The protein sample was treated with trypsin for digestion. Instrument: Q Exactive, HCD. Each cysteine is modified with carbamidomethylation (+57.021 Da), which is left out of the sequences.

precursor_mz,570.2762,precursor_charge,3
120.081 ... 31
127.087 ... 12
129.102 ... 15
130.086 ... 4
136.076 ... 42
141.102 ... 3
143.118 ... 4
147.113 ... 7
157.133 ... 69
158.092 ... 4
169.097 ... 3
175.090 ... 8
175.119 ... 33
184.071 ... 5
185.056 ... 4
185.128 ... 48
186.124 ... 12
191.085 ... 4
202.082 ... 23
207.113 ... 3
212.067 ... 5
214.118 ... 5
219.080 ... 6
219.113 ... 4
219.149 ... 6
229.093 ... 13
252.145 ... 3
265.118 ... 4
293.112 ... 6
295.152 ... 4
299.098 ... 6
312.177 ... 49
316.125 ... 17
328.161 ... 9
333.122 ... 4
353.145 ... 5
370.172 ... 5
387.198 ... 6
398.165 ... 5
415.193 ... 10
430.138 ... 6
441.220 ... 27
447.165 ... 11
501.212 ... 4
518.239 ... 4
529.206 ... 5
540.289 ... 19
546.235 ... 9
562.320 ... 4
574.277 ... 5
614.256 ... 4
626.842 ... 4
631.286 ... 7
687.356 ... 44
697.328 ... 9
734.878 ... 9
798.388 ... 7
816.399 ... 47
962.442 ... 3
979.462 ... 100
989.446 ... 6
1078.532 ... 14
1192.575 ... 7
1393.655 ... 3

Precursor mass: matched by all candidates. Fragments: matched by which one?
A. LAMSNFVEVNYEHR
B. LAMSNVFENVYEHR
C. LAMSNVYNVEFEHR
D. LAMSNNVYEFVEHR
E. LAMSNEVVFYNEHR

The answer is D.

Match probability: 0.99
Annotated peaks: 979.462 y(7), 157.133 a(2), 312.177 y(2), 185.128 b(2), 816.399 y(6), 687.356 y(5), 136.076 imm. Y, 175.119 y(1), 120.081 imm. F, 441.220 y(3), 202.082 SN internal, 540.289 y(4), 316.125 SNN internal, 1078.532 y(8), 229.093 NN internal, 186.124 NV-CO internal, 447.165 MSNN internal, 415.193 SNNV internal, 328.161 NNV internal, 697.328 y(11)++, 1192.575 y(9), 631.286 b(6), 798.388 y(6)-H2O, 293.112 YE internal, 219.080 MS internal, 214.118 NV internal, 184.071 SN-H2O internal, 158.092 y(1)-NH3, 295.152 y(2)-NH3, 265.118 YE-CO internal, 333.122 MSN internal, 191.085 MS-CO internal, 614.256 b(6)-NH3, 962.442 y(7)-NH3, 1393.655 y(11)